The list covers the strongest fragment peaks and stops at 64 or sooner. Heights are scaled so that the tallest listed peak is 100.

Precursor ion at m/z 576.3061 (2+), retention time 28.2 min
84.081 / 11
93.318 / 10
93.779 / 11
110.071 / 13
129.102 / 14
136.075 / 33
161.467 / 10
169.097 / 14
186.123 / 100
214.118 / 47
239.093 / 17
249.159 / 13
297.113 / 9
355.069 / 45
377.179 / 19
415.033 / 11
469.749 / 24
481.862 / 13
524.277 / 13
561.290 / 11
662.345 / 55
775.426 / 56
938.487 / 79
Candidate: NVYLTEKER [99%]
Formula: C50H82N14O17 | Precursor error: -0.5 ppm | Share of listed intensity explained: 70% | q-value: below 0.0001 | Measured neutral mass: 1150.598 Da | Order not shown by the fragments: N1-V2, E6-R9
Assignments: 561.290 is y4, 662.345 is y5 +T, 775.426 is y6 +L, 938.487 is y7 +Y, 469.749 is y7++, 214.118 is b2 +NV, 377.179 is b3 +Y, 186.123 is a2, 84.081 is imm(K-NH3), 136.075 is imm(Y)

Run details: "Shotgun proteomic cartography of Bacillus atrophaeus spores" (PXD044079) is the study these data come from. The sample was sourced from Bacillus atrophaeus ATCC 9372. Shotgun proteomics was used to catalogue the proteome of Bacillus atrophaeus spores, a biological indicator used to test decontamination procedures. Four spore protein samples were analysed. Conditions of this sample: strain: ATCC 9372; material: spores; extract: SDS-PAGE single band, trypsin digest. The digest was prepared with trypsin. Run on Q Exactive HF.